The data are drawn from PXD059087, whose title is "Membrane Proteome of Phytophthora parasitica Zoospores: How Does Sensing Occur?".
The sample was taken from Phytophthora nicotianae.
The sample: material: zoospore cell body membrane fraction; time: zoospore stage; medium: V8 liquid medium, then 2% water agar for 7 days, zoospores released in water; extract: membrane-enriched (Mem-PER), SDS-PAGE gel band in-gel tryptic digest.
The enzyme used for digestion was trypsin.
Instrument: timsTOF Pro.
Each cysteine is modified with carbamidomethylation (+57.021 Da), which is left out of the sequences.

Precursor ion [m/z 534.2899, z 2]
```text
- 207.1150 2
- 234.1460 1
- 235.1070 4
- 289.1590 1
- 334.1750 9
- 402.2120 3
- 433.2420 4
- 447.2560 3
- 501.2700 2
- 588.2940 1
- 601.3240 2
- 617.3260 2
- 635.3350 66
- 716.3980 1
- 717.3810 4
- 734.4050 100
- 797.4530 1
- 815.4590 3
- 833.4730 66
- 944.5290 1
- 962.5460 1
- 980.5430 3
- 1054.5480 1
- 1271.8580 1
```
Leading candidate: SFVVTSGGVSK
Conf.: high
Modified residues: none
Elemental formula: C47H78N12O16
Share of listed intensity explained: 95%
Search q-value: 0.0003
Order not fixed by the main ion series: T5-S6, G7-V9, S10-K11
Fragment annotation: 207.1150 a2, 234.1460 y2, 235.1070 b2, 334.1750 b3, 433.2420 b4, 447.2560 y5, 617.3260 y7-H2O, 635.3350 y7, 716.3980 y8-H2O, 717.3810 y8-NH3, 734.4050 y8, 815.4590 y9-H2O, 833.4730 y9, 980.5430 y10